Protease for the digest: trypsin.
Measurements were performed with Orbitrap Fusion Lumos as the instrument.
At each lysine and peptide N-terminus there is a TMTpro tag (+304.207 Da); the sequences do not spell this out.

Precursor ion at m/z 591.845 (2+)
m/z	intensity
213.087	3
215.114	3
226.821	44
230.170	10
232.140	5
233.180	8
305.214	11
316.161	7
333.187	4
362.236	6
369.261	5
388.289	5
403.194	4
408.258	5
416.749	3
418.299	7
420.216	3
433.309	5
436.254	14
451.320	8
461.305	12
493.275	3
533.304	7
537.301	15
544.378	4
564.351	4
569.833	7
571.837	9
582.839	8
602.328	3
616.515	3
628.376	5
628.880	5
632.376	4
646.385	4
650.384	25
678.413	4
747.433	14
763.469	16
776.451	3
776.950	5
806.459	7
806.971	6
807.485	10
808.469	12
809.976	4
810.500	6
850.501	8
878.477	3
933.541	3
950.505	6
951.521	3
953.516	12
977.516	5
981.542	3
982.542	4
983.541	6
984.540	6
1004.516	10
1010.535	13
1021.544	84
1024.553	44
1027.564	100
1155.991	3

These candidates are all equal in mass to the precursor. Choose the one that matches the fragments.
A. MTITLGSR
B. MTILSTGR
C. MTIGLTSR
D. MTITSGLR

Option B, MTILSTGR. Ion types: b and y; matched: 6 for A, 11 for B, 6 for C and 6 for D.

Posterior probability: 99%
Peak identities: 650.384 is b3; 763.469 is b4; 537.301 is b2; 747.433 is y7; 436.254 is b1; 305.214 is cleaved tag; 582.839 is parent-H2O++; 850.501 is b5; 533.304 is y5; 316.161 is y3-NH3; 232.140 is y2; 408.258 is a1; 628.376 is y6-H2O; 333.187 is y3; 632.376 is b3-H2O; 646.385 is y6; 403.194 is y4-NH3; 215.114 is y2-NH3; 420.216 is y4; 933.541 is b6-H2O